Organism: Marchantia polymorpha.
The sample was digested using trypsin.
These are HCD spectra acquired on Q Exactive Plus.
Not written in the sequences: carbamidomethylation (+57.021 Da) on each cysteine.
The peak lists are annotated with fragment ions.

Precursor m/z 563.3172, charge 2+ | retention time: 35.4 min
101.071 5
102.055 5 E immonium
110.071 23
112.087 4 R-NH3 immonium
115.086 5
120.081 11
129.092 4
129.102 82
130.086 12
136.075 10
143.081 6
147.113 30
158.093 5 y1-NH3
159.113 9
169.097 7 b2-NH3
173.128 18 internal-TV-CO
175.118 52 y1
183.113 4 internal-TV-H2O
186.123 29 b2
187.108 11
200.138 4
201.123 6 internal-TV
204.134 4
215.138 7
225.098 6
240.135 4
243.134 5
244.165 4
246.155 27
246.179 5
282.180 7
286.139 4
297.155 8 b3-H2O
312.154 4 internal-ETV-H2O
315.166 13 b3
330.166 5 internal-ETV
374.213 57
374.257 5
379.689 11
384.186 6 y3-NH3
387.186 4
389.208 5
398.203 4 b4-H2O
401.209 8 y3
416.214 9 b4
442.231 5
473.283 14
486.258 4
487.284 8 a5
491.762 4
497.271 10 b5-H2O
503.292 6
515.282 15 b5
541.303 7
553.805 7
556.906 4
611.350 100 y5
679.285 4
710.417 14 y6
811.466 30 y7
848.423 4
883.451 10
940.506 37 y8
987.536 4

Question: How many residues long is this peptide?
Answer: Peptide length = 10 residues.

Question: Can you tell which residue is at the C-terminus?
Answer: Arginine (R).

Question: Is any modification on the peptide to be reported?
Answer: No reportable modification.

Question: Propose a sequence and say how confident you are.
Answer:
1. GKETVPLPER	confident, 99%

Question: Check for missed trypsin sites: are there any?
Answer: Uncut after K2; total 1.

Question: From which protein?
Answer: UDP-glucose 4-epimerase (AXG93_4225s1290, A0A176WTH9), residues 25 to 34.